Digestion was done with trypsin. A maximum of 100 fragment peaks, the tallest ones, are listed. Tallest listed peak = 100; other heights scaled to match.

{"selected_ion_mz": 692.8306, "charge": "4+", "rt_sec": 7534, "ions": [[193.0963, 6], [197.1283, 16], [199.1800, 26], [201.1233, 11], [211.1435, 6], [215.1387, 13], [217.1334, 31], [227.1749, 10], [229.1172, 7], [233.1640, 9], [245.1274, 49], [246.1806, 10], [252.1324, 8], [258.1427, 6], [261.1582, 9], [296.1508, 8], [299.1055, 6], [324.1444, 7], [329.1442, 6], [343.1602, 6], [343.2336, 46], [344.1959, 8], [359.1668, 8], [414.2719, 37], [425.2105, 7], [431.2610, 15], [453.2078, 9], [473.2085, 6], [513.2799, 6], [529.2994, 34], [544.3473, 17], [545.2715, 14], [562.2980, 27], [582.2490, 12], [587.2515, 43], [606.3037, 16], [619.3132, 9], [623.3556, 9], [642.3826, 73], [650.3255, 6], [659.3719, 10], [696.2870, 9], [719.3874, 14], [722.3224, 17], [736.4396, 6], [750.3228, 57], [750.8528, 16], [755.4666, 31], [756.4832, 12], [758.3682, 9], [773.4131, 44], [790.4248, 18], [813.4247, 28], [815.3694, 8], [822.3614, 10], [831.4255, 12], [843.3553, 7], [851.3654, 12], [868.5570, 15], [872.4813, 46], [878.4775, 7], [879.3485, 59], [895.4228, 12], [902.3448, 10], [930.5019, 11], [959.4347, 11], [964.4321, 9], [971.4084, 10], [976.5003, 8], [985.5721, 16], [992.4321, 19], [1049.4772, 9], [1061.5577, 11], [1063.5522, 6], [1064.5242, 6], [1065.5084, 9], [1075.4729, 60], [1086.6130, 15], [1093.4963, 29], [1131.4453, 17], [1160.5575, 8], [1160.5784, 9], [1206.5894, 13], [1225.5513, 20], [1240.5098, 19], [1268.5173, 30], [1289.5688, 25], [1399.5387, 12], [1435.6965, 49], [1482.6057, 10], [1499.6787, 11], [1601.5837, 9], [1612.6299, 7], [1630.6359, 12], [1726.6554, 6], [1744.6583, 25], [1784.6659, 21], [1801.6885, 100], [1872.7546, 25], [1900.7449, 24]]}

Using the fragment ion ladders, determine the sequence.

Precursor m/z 692.8306 at 4+ works out to 2767.293 Da neutral mass.

y ions: C-terminus first, starting mass water plus a proton (19.018):
y2 246.1806: +227.1628 = a gap consistent with K + V
y3 343.2336: +97.0530 = P
y4 414.2719: +71.0383 = A
y5 529.2994: +115.0275 = D
y6 642.3826: +113.0832 = L/I
y7 755.4666: +113.0840 = L/I
y8 868.5570: +113.0904 = L/I
From the last y ion to the whole peptide (MH+): 1899.74 = a stretch of undetermined residues

The b-ion series, read from the N-terminus, with a start of 1.007 (one proton):
b2 201.1233: +200.1160 = a gap consistent with L/I + S, or T + V
b4 453.2078: +252.0845 = a gap consistent with D + H
b5 582.2490: +129.0412 = E
b6 696.2870: +114.0380 = N
b7 843.3553: +147.0683 = F
b8 971.4084: +128.0531 = Q
b9 1131.4453: +160.0369 = C(+57.02)
b10 1268.5173: +137.0720 = H
b11 1399.5387: +131.0214 = M
b ion 1744.6583: +345.1196 = a stretch of undetermined residues
b ion 1801.6885: +57.0302 = G
b ion 1900.7449: +99.0564 = V

That gives <200.1160><252.0845>ENFQC[Carbamidomethyl]HM<345.1196>GVLLLDAP<227.1628>; these steps do not settle the rest. Read L as L or I.

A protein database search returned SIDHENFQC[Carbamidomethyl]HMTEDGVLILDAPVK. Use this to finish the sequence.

SI accounts for the 200.1160 gap (calc. 200.116).
DH accounts for the 252.0845 gap (calc. 252.086).
TED accounts for the 345.1196 gap (calc. 345.117).
VK accounts for the 227.1628 gap (calc. 227.163).
Peptide mass: 2767.295 Da (calculated).

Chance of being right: 0.99
Fragment annotation: 246.1806 [y2], 343.2336 [y3], 414.2719 [y4], 529.2994 [y5], 642.3826 [y6], 755.4666 [y7], 868.5570 [y8], 201.1233 [b2], 453.2078 [b4], 582.2490 [b5], 696.2870 [b6], 843.3553 [b7], 971.4084 [b8], 1131.4453 [b9], 1268.5173 [b10], 1399.5387 [b11], 1744.6583 [b14], 1801.6885 [b15], 1900.7449 [b16], 1482.6057 [b12-H2O], 1612.6299 [b13-NH3], 1726.6554 [b14-H2O], 1784.6659 [b15-NH3], 425.2105 [a4], 815.3694 [a7], 1240.5098 [a10], 1872.7546 [a16]